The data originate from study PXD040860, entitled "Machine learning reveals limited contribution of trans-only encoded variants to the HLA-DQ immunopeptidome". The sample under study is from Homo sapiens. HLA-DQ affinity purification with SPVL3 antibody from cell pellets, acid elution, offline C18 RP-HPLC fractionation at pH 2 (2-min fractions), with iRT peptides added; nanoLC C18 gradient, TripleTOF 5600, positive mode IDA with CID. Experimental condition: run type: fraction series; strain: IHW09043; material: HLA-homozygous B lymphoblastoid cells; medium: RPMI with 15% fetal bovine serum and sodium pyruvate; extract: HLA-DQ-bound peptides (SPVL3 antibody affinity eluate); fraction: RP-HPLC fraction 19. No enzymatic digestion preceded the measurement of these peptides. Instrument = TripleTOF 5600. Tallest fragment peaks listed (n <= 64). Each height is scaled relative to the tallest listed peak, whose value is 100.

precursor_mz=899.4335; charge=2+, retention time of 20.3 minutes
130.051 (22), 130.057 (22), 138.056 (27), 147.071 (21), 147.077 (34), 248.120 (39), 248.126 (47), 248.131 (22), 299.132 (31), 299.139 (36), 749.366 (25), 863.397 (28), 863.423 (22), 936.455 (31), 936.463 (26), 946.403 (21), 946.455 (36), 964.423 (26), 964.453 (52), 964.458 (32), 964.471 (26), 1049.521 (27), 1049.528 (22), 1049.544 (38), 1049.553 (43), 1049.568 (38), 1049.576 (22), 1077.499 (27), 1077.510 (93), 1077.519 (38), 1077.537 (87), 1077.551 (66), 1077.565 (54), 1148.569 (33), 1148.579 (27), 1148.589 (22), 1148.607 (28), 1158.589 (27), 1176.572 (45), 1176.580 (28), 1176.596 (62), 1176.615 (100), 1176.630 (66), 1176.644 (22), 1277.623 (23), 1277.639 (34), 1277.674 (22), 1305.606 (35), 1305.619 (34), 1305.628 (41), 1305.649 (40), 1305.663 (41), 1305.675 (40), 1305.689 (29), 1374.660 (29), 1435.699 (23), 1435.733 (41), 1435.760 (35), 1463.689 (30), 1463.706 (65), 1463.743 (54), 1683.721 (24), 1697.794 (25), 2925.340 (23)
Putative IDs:
#1 DLSRYNNTLVESASTQ - very high, 99%
Formula: C74H120N22O30
Precursor error: -0.9 ppm
Explained intensity: 31%
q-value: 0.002
Protein: Tumor necrosis factor receptor superfamily member 19 (TNFRSF19, Q9NS68)
Species: Homo sapiens
Precursor neutral mass: 1796.852 Da
Order taken from the database: D1-N6, S12-A13
Fragment ions:
130.051 22 y1-NH3
130.057 22 ?
138.056 27 ?
147.071 21 ?
147.077 34 y1
248.120 39 ?
248.126 47 y2
248.131 22 ?
299.132 31 ?
299.139 36 ?
749.366 25 b6
863.397 28 b7
863.423 22 ?
936.455 31 a8
936.463 26 ?
946.403 21 ?
946.455 36 b8-H2O
964.423 26 ?
964.453 52 b8
964.458 32 ?
964.471 26 ?
1049.521 27 y10
1049.528 22 ?
1049.544 38 a9
1049.553 43 ?
1049.568 38 ?
1049.576 22 ?
1077.499 27 ?
1077.510 93 ?
1077.519 38 ?
1077.537 87 b9
1077.551 66 ?
1077.565 54 ?
1148.569 33 ?
1148.579 27 ?
1148.589 22 ?
1148.607 28 a10
1158.589 27 b10-H2O
1176.572 45 ?
1176.580 28 ?
1176.596 62 b10
1176.615 100 ?
1176.630 66 ?
1176.644 22 ?
1277.623 23 ?
1277.639 34 ?
1277.674 22 ?
1305.606 35 ?
1305.619 34 ?
1305.628 41 ?
1305.649 40 b11
1305.663 41 ?
1305.675 40 ?
1305.689 29 ?
1374.660 29 b12-H2O
1435.699 23 ?
1435.733 41 a13
1435.760 35 ?
1463.689 30 ?
1463.706 65 b13
1463.743 54 ?
1683.721 24 ?
1697.794 25 ?
2925.340 23 ?